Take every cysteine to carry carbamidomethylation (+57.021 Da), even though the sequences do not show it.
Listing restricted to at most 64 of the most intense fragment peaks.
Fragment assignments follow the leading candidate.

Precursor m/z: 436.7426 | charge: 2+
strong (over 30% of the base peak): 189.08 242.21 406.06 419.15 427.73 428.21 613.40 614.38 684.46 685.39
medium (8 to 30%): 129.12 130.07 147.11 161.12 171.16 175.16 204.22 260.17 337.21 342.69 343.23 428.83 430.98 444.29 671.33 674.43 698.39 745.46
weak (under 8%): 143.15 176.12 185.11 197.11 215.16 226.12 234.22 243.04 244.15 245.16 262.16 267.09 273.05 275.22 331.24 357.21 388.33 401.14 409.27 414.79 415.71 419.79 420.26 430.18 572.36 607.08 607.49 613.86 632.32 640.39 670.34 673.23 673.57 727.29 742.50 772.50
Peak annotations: 129.12 is y1-H2O; 147.11 is y1; 161.12 is a2; 171.16 is b2-H2O; 189.08 is b2; 204.22 is y2; 242.21 is b3-H2O; 260.17 is b3; 275.22 is y3; 342.69 is y7^2+; 357.21 is b4; 388.33 is y4; 427.73 is precursor-H2O^2+; 613.40 is y6; 684.46 is y7; 685.39 is y7 iso1; 698.39 is a8
ID: TSAPQLAGK
Match confidence: very high, 99%
Close rivals: -
Modified residues: none
Calculated monoisotopic mass: 871.4763 Da
Precursor mass error: -6.5 ppm
Matched intensity: 49%
Cleavages seen: 7 of 8
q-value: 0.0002
Protein: peptidylprolyl isomerase (AB1Y20_015325, A0AB34K159)
Residues: 289-297
Residues whose order the peaks leave open: T1-S2

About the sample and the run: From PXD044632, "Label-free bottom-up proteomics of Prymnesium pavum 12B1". Taxonomy: Prymnesium parvum. The sample: strain: 12B1; material: lyophilized cell pellet; extract: tryptic peptides (urea/SDS lysate). The digestion used trypsin. Instrument: Orbitrap Fusion (fragmentation by CID). Low-resolution MS/MS; allow 0.5 m/z on fragment masses.